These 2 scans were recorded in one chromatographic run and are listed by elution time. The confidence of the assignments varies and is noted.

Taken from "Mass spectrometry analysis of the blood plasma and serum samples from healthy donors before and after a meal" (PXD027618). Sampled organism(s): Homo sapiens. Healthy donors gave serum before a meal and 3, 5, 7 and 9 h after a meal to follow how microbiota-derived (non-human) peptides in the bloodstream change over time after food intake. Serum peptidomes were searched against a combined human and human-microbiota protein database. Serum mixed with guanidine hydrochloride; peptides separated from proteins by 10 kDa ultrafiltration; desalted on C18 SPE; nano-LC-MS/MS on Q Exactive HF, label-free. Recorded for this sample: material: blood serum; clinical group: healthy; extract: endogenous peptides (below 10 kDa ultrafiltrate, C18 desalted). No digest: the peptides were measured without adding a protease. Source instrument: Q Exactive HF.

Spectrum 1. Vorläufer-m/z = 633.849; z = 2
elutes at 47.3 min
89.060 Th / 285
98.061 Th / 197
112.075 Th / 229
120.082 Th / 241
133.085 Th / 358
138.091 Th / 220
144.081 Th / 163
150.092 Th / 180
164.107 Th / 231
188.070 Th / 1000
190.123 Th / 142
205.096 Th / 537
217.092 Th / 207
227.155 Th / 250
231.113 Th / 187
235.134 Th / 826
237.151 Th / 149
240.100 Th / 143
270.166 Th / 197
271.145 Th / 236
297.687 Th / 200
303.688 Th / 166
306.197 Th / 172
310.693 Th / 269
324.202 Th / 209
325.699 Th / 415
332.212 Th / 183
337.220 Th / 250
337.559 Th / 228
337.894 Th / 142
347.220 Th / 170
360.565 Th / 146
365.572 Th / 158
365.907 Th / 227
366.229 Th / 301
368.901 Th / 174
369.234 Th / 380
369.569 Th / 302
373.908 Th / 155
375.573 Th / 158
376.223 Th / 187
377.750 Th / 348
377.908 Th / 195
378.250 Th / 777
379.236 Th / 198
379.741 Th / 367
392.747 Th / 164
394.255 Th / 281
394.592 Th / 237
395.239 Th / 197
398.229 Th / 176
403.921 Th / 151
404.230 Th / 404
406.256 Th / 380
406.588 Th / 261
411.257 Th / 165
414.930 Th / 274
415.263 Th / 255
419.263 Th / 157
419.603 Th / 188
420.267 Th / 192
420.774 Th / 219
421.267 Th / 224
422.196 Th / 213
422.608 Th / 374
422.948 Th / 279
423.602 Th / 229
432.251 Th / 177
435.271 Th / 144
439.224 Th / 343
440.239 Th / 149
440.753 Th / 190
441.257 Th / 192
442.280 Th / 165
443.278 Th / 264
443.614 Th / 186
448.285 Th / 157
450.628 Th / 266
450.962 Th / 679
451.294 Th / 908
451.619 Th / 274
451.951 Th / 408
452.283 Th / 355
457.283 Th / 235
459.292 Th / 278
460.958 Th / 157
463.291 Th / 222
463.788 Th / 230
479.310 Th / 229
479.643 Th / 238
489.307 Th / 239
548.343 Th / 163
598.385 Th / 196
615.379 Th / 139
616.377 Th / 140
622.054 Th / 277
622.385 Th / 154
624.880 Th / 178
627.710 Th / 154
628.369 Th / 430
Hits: no reliable match

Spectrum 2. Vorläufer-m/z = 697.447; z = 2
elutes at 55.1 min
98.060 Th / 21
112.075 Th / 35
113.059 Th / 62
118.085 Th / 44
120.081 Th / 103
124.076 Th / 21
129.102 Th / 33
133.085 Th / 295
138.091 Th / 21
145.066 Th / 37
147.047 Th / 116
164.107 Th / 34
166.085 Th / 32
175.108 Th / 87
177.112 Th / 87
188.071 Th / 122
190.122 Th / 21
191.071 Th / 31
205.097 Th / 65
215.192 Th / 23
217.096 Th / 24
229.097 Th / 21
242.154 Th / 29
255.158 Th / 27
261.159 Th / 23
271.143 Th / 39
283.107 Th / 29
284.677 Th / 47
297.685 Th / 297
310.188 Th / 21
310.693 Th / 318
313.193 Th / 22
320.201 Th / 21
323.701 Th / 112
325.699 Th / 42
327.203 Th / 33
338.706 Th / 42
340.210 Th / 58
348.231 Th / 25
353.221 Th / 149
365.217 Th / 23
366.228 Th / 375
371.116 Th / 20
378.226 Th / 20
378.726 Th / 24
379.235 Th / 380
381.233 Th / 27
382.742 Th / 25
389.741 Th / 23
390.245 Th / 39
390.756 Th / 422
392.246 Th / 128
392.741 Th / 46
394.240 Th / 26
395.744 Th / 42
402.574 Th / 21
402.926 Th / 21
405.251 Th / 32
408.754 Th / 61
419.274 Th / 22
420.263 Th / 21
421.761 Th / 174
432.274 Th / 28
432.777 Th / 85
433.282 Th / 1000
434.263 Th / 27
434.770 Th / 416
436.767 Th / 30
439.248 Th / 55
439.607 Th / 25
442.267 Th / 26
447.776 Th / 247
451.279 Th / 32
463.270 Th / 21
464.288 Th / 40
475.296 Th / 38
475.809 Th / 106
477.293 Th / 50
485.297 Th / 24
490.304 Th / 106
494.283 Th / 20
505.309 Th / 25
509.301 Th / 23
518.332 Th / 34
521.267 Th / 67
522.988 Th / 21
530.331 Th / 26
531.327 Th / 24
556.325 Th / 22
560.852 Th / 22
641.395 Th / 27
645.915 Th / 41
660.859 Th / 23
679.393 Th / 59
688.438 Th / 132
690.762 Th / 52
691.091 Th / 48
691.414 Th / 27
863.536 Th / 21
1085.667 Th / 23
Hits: unknown